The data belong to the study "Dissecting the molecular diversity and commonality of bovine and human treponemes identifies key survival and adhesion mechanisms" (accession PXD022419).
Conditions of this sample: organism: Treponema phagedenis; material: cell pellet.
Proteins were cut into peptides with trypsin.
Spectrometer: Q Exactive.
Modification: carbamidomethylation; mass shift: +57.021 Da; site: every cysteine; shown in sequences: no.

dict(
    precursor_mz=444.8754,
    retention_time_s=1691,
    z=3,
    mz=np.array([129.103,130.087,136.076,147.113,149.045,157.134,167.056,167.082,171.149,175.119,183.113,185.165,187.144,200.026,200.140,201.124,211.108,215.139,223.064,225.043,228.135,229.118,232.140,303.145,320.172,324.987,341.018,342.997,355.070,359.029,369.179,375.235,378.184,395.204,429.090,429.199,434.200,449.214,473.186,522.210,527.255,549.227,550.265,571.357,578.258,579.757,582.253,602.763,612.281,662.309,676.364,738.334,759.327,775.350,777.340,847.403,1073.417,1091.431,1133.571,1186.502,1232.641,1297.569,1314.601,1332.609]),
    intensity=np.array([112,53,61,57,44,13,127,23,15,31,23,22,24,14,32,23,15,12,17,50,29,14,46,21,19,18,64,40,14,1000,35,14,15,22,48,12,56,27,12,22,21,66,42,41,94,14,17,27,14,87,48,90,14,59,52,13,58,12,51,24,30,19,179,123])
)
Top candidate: YREEISEQIK + a calcium ion in place of two protons (+37.947 Da) (site open), probability 90%
Assignments: y1-H2O at 129.103 | y1-NH3 at 130.087 | immonium Y at 136.076 | y1 at 147.113 | b2-NH3 at 303.145 | b2 at 320.172 | y6-H2O(2+) at 369.179 | y6(2+) at 378.184 | b3 at 449.214 | b7(2+) at 473.186 | a4 at 550.265 | b4 at 578.258 | y6-NH3 at 738.334 | b8 at 1073.417 | b9 at 1186.502 | precursor at 1332.609